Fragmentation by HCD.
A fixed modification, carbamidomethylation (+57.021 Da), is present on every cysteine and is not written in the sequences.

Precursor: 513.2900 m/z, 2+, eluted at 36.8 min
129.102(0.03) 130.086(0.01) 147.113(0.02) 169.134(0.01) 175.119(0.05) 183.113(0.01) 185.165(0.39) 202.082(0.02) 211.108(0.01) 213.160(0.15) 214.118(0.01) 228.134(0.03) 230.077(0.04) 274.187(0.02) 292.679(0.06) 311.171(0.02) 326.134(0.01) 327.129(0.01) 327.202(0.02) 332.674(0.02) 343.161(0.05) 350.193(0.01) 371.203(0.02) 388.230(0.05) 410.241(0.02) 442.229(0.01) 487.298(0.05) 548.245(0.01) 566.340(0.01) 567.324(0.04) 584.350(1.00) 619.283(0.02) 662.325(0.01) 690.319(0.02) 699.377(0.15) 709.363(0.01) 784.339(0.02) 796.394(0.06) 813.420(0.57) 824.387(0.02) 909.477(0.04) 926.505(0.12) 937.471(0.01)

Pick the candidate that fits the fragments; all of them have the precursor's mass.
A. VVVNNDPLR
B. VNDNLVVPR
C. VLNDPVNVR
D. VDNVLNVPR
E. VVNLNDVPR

Answer C: VLNDPVNVR. Series b and y, matched ions: 2 for A, 3 for B, 13 for C, 2 for D and 2 for E.

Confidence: 0.99
Labelled peaks:
mz,ion
584.350,y5
813.420,y7
185.165,a2
699.377,y6
213.160,b2
926.505,y8
292.679,y5 2+
796.394,y7-NH3
175.119,y1
388.230,y3
487.298,y4
343.161,internal-LND
230.077,internal-ND
909.477,y8-NH3
567.324,y5-NH3
228.134,internal-LN
371.203,y3-NH3
327.202,b3
202.082,internal-ND-CO
311.171,internal-PVN
274.187,y2
410.241,internal-PVNV
442.229,b4
214.118,internal-VN
350.193,y6 2+
327.129,internal-NDP